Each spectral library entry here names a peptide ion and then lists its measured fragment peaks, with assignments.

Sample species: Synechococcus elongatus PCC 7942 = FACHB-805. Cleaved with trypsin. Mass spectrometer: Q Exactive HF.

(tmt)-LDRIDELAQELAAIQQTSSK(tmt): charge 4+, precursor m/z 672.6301
112.113	5	?
120.081	8	?
136.076	7	?
155.082	3	?
157.134	7	int. LA-CO
159.092	4	?
175.119	12	?
183.149	8	?
185.129	6	int. LA
211.144	5	?
212.103	4	?
213.087	4	?
226.155	4	?
230.170	35	tag ion
239.114	5	?
240.098	7	int. QE-H2O
242.150	7	int. IQ
248.181	30	?
254.150	7	?
257.124	5	int. QQ
258.109	4	int. QE
343.255	4	b1
349.151	4	?
376.276	36	y1
421.751	9	b5 2+
433.297	4	?
445.250	5	y6-H2O 2+
463.308	28	y2
486.271	6	b6 2+
489.360	6	?
542.814	7	b7 2+
550.340	40	y3
578.333	14	b8 2+
586.846	3	?
628.365	5	?
642.362	27	b9 2+
651.388	33	y4
679.902	4	?
687.460	5	?
692.886	14	?
706.883	100	b10 2+
736.404	5	?
749.429	7	?
761.436	5	y5-H2O
762.417	7	y5-NH3
763.425	49	b11 2+
779.446	15	y5
798.944	53	b12 2+
807.445	8	?
829.486	4	?
834.462	21	b13 2+
834.963	25	b13 2+ isotope
842.495	4	b5
845.448	4	?
847.526	4	?
865.478	4	?
872.467	3	?
884.930	6	?
890.476	5	y6-NH3
907.504	6	y6
942.500	15	?
977.551	7	?
1155.659	4	b8
1412.759	4	b10
Estimated confidence: confident

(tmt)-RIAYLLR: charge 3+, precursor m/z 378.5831
110.072	10	?
112.087	13	imm R-NH3
115.087	13	?
116.071	15	?
120.081	7	?
132.081	4	?
136.076	73	imm Y
156.113	8	?
157.109	5	y1-H2O
158.093	25	y1-NH3
172.629	6	?
175.119	100	y1
177.102	9	?
178.629	9	?
179.642	5	?
193.639	23	b1 2+
199.181	7	int. LL-CO
206.660	43	?
207.113	4	int. AY-CO
227.176	5	int. LL
227.671	10	?
230.170	17	tag ion
235.108	5	int. AY
236.184	8	?
247.197	8	?
248.181	25	?
249.160	8	int. YL-CO
249.689	5	?
271.177	18	y2-NH3
271.703	8	?
277.155	5	int. YL
285.700	11	b3 2+
288.203	34	y2
341.250	6	?
344.249	13	?
348.192	6	int. IAY
353.234	48	?
367.232	34	b4 2+
369.245	29	?
384.260	5	y3-NH3
386.272	4	b1
401.287	43	y3
409.776	42	?
423.773	24	b5 2+
432.779	4	?
439.231	4	?
454.334	17	?
480.318	5	b6 2+
482.329	34	b2-NH3
488.309	6	?
488.807	12	?
489.320	5	?
518.322	7	?
553.366	33	b3-NH3
558.858	4	?
564.351	35	y4
570.394	4	b3
635.388	21	y5
705.461	5	a4
716.429	8	b4-NH3
733.455	12	b4
748.473	13	y6
818.545	8	a5
846.541	5	b5
Estimated confidence: confident

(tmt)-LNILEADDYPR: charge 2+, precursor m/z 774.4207
110.072	16	?
112.087	7	imm R-NH3
115.087	7	?
116.071	4	?
120.081	24	?
136.076	35	imm Y
140.082	5	?
143.118	5	?
155.082	5	?
158.093	10	y1-NH3
159.092	5	?
167.093	5	?
169.097	4	?
171.113	7	?
173.150	6	?
175.119	50	y1
176.160	7	?
183.149	4	?
185.092	5	?
186.153	5	?
187.072	5	?
188.160	9	?
199.108	4	?
200.139	4	?
213.087	4	?
219.113	5	?
228.135	5	?
230.170	100	tag ion
248.181	44	?
255.145	20	y2-NH3
264.134	17	?
270.109	5	?
272.172	12	y2
273.212	8	?
292.129	7	?
301.207	16	?
315.260	10	a1
343.254	13	b1
349.151	7	?
376.276	24	?
401.235	7	?
414.292	6	?
427.194	5	?
433.297	10	?
435.235	36	y3
444.220	9	?
447.231	8	?
457.297	19	b2
489.360	4	?
542.387	8	a3
550.262	12	y4
560.308	4	?
570.381	12	b3
574.305	9	?
599.335	5	?
600.358	9	?
627.330	10	?
659.393	16	?
683.465	6	b4
701.403	6	?
812.508	6	b5
847.525	6	?
1113.599	8	b8
1391.696	6	?
Estimated confidence: confident

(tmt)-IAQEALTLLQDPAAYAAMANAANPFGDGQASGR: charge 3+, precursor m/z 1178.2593
136.076	13	imm Y
141.102	14	int. PA-CO
158.093	10	y1-NH3
169.097	39	int. PA
175.119	19	y1
186.087	12	int. AN
213.087	14	int. DP
215.139	10	int. LT
230.170	38	tag ion
232.140	15	y2
240.134	46	int. PAA
244.093	15	int. QD
248.181	14	?
257.124	9	int. ANA
268.166	10	?
284.124	23	int. DPA
306.145	10	int. AAY
312.155	15	?
319.173	16	y3
343.254	13	b1
345.197	27	?
355.161	17	int. DPAA
357.177	20	int. LQD
375.203	11	?
376.276	22	?
390.210	17	y4
403.198	13	int. PAAY
414.292	11	b2
428.260	10	?
469.779	46	?
474.235	10	int. PAAYA
478.784	24	?
526.321	47	?
535.327	10	?
542.351	16	b3
545.272	9	int. PAAYAA
575.290	100	y6
591.868	16	?
671.393	32	b4
713.411	11	?
742.429	50	b5
747.338	19	y8
761.939	9	?
762.438	11	?
832.977	9	?
855.514	53	b6
938.551	38	b7-H2O
956.562	59	b7
991.459	75	y10
1051.636	36	b8-H2O
1069.646	38	b8
1089.487	10	?
1105.502	29	y11
1107.505	18	?
1150.546	12	?
1176.540	29	y12
1182.730	43	b9
1247.580	16	y13
1310.789	26	b10
1361.619	21	y14
1425.815	59	b11
1432.656	21	y15
1563.695	10	y16
1634.735	8	y17
Estimated confidence: confident

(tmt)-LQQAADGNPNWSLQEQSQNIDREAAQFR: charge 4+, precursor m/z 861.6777
110.072	13	?
120.081	11	imm F
136.076	10	?
159.092	23	imm W
167.082	9	?
175.119	34	y1
195.077	9	?
199.072	11	?
212.103	32	?
230.171	72	tag ion
248.181	24	?
284.161	40	?
312.156	100	?
335.708	9	?
343.255	15	b1
376.276	38	?
383.229	12	?
386.260	11	?
411.224	31	?
433.298	10	?
439.236	9	y7 2+
455.318	8	?
471.313	20	b2
520.866	38	?
521.367	56	?
540.267	29	?
556.385	12	?
556.886	22	?
586.413	44	?
591.902	12	?
592.321	8	y5
592.404	23	?
599.372	27	b3
611.304	12	?
656.925	16	?
660.425	12	?
670.409	23	b4
741.446	15	b5
776.010	11	?
781.888	10	y13 2+
846.409	10	y14 2+
856.474	19	b6
910.437	12	y15 2+
913.495	11	b7
966.981	13	y16 2+
1010.497	24	y17 2+
1027.538	30	b8
1040.724	41	?
1041.727	57	?
1103.535	12	y18 2+
1104.037	19	y18 2+ isotope
1111.761	12	?
1112.764	19	?
1137.655	11	?
1161.059	8	?
1183.802	17	?
1209.084	8	y20 2+
1209.585	14	y20 2+ isotope
1311.840	8	?
1312.844	20	?
1411.913	8	?
1564.935	8	?
1565.935	15	?
1567.944	7	?
Estimated confidence: confident